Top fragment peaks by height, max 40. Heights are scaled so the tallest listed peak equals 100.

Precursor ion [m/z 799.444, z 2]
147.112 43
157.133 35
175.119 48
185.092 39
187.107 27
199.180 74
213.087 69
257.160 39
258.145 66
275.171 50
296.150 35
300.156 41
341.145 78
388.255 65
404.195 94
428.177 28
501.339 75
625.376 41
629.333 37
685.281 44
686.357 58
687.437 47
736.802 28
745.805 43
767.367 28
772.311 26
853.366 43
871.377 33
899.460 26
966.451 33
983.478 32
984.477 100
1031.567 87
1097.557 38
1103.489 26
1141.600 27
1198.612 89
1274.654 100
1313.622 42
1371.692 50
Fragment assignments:
147.11  y1
275.17  y2
388.26  y3
501.34  y4
687.44  y6
1031.57  y9
1274.65  y11
686.36  y12^2
257.16  y2-H2O
258.15  y2-NH3
199.18  a2
341.15  internal PDQ
428.18  internal PDQS
685.28  internal PDQSEQ
Interpretation: LLPDQSEQSVLLQK
Estimated confidence: 0.99
PTMs: none; Monoisotopic mass: 1596.8723 Da; Matched intensity: 43%; Protein match: Importin N-terminal domain-containing protein (g.30414, A0A1B6FN40)

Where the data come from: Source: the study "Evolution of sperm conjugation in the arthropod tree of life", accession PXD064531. Conditions of this sample: organism: Cuerna striata; material: spermatostyles (pooled from several males); extract: SDS-PAGE gel slice, in-gel tryptic digest; fraction: gel slice 2. Proteins were subjected to digestion with trypsin. The instrument used was Orbitrap Fusion Lumos.